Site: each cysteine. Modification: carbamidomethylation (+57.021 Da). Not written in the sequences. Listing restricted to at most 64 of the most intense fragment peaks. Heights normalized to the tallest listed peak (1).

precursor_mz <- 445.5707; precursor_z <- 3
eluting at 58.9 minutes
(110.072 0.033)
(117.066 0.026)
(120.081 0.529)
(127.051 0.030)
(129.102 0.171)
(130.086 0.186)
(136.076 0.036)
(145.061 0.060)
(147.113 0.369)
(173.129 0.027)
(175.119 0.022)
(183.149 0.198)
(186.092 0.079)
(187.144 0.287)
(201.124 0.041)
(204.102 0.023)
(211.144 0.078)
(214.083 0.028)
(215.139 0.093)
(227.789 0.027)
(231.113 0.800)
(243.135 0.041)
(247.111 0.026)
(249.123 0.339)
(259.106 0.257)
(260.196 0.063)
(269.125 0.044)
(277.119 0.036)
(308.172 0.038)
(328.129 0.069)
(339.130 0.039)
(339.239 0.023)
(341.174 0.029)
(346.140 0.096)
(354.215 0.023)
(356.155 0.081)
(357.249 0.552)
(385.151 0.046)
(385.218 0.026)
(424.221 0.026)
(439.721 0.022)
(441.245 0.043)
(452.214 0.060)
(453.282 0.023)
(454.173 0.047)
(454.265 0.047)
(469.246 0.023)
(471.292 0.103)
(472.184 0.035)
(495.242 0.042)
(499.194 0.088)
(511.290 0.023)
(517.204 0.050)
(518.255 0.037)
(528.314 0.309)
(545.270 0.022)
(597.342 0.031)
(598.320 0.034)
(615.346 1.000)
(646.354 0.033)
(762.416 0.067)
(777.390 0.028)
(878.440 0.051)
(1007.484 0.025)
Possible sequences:
1. TIIETMKDQQK, probability 0.99
Formula: C56H99N15O20S | Precursor error: -0.7 ppm | Bonds covered: 7 of 10 | Order not fixed by the main ion series: T1-I2, D8-Q10
Ion assignments: y1-H2O = 129.102, y1-NH3 = 130.086, y1 = 147.113, a2 = 187.144, b2 = 215.139, y3-H2O = 385.218, y7++ = 439.721, y8-H2O++ = 495.242, y4 = 518.255, y5 = 646.354, y6 = 777.390, y7 = 878.440, y8 = 1007.484
Probably co-isolated: EFSGNPIK, charge 2, m/z 446.23; its peaks: y2 = 260.196, b2 = 277.119, y3 = 357.249, y4 = 471.292, y5 = 528.314, y6 = 615.346, y7 = 762.416

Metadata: Sample organism: Mus musculus. Digestion: trypsin. Instrument: Orbitrap Exploris 480, HCD.